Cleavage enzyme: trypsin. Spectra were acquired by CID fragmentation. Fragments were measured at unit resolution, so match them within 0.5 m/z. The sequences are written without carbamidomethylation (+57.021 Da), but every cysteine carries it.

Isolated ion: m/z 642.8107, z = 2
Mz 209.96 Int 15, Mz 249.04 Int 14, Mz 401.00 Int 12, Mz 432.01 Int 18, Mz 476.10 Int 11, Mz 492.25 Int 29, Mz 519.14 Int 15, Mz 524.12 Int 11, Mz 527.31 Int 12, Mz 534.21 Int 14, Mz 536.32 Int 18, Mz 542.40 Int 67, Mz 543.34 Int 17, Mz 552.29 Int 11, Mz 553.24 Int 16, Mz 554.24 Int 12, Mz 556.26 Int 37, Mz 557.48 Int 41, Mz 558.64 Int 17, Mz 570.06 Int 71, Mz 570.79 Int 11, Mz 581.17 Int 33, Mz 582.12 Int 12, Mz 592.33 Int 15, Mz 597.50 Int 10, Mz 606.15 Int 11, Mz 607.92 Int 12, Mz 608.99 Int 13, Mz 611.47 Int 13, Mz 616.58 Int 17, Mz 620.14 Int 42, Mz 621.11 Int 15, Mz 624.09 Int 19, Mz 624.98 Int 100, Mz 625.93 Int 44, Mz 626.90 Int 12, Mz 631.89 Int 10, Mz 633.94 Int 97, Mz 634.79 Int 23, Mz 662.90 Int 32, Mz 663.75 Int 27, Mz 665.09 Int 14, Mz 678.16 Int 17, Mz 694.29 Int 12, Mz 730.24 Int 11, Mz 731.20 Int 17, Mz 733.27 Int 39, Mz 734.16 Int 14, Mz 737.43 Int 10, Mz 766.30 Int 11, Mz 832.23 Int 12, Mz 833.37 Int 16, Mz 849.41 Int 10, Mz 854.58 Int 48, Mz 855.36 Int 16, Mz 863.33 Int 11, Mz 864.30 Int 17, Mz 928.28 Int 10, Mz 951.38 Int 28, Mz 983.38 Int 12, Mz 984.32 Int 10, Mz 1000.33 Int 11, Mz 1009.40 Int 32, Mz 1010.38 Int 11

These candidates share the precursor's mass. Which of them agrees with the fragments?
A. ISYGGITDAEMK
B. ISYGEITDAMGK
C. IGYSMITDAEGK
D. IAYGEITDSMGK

Option C.

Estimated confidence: 0.99
Explained peaks: 519.14 is y5, 620.14 is y6, 733.27 is y7, 864.30 is y8, 951.38 is y9, 552.29 is b5, 665.09 is b6, 766.30 is b7, 534.21 is b5-H2O, 863.33 is b8-H2O, 524.12 is a5, 633.94 is parent-H2O^2+, 621.11 is y6 iso1, 734.16 is y7 iso1